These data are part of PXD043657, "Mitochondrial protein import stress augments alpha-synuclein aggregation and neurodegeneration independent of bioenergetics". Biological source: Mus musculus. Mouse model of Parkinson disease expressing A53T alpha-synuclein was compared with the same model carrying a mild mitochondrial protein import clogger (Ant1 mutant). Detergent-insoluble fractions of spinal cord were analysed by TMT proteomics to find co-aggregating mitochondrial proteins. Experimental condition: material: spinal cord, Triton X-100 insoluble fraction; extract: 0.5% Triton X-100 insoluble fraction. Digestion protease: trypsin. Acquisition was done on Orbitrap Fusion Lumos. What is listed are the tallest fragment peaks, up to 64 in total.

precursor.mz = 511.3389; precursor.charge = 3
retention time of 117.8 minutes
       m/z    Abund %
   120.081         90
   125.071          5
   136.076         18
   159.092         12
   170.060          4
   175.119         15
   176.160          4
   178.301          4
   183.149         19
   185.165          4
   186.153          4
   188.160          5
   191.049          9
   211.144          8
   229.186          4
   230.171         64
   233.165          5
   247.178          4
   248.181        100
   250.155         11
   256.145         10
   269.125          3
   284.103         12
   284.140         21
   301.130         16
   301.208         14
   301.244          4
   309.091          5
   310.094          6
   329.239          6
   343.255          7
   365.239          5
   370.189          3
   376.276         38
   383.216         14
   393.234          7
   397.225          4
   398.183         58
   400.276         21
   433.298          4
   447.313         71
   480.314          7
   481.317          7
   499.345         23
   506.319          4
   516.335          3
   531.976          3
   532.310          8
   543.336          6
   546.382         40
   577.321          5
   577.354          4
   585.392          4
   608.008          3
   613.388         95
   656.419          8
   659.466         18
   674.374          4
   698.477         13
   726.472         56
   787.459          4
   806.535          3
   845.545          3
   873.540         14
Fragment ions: 376.276: y1 +K[TMT6plex]; 447.313: y2 +A; 546.382: y3 +V; 659.466: y4 +L; 806.535: y5 +F; 301.208: b1 +[TMT6plex]-A; 400.276: b2 +V; 499.345: b3 +V; 613.388: b4 +N; 726.472: b5 +L; 873.540: b6 +F; 585.392: a4; 698.477: a5; 845.545: a6; 120.081: imm. F; 230.171: intact tag
Matches: {"[TMT6plex]-AVVNLFLVAK[TMT6plex]": "99%"}
Mods: a TMT 6/10/11-plex tag on the N-terminus and a TMT 6/10/11-plex tag on K10; Mass error: +3.0 ppm; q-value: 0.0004; Protein: Vesicular inhibitory amino acid transporter (Slc32a1, O35633); Protein positions: 380-389; Residues the ladder does not order: none